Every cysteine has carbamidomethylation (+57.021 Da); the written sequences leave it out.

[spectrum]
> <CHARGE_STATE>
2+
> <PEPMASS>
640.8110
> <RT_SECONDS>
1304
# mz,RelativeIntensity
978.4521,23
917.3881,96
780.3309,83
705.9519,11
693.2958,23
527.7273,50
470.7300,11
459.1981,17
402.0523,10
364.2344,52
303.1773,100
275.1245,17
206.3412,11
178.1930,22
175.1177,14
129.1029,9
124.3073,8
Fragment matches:
175.12 → y1
303.18 → y2
693.30 → y6
780.33 → y7
917.39 → y8
459.20 → y8++
527.73 → y9++
364.23 → b3
978.45 → b9
275.12 → internal HH
Putative peptide: IIHHSGSMDQR (high, 99%)
Mods: none
Chemical formula: C52H85N19O17S
Theoretical neutral mass: 1279.6092 Da
Error: -1.3 ppm
Share of listed intensity explained: 85%
Backbone bonds with an ion: 6 of 10
Order not fixed by the main ion series: G6-D9

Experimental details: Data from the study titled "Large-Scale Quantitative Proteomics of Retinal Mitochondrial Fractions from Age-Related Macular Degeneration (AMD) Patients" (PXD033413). Source species: Homo sapiens. Sample details: material: retinal pigment epithelium, organelle-enriched fraction; clinical group: early AMD (Minnesota Grading System stage 2). Peptides were generated by digestion with trypsin. Source instrument: Orbitrap Fusion Lumos.